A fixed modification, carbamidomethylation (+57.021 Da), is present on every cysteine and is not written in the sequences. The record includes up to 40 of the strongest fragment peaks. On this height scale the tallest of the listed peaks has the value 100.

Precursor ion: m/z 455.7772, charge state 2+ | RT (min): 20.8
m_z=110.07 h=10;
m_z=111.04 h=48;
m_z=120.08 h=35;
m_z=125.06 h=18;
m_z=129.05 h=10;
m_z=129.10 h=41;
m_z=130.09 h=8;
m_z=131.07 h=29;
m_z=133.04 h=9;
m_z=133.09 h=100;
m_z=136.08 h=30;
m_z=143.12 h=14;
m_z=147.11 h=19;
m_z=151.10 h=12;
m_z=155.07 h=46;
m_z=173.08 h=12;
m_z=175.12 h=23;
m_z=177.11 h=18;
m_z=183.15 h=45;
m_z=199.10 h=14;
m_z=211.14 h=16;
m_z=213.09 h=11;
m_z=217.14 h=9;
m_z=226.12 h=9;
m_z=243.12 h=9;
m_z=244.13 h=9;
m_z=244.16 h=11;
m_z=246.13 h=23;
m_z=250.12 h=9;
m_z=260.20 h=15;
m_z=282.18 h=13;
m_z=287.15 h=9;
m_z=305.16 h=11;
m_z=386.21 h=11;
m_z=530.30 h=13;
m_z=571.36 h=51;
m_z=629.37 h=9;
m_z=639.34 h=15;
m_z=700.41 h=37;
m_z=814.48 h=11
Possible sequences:
- PIAVAIGNR (very strong)
Modified residues: none; Chemical formula: C40H71N13O11; Error: +0.3 ppm; Share of listed intensity explained: 19%; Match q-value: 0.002; Observed mass: 909.540 Da; Stretches of unproven order: P1-I2, A5-N8
Fragment ions: [(183.15, "a2"), (700.41, "y7"), (175.12, "y1"), (211.14, "b2"), (282.18, "b3"), (530.30, "y5"), (629.37, "y6")]

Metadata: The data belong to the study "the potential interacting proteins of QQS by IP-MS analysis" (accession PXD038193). Species sampled: Arabidopsis thaliana. The digestion used trypsin. MS/MS on LTQ, fragmentation by HCD.